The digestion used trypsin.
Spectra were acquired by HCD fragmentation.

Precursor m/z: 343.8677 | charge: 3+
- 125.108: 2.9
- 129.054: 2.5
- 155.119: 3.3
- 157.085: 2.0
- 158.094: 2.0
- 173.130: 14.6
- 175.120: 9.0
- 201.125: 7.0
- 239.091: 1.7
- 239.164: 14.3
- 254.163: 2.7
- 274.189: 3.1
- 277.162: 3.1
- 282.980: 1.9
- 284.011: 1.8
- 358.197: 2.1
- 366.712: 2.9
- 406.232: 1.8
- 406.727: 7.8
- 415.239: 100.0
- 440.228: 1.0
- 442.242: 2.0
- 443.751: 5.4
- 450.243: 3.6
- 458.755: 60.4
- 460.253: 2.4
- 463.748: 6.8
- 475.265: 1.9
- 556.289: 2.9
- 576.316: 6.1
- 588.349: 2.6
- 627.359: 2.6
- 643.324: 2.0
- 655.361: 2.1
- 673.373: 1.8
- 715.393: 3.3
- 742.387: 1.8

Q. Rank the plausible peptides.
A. {"LSPRTSNVR": "confident, 99%"}

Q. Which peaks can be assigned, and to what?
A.
y1-NH3+ 158.094
a2+ 173.130
y1+ 175.120
b2+ 201.125
PR internal 254.163
y2+ 274.189
y7+++ 277.162
y6-NH3++ 358.197
y6++ 366.712
y7-H2O++ 406.232
y7-NH3++ 406.727
y7++ 415.239
SPRT internal 442.242
y8-NH3++ 450.243
y8++ 458.755
y4+ 475.265
PRTSN internal 556.289
y5+ 576.316
PRTSNV internal 655.361
y6-NH3+ 715.393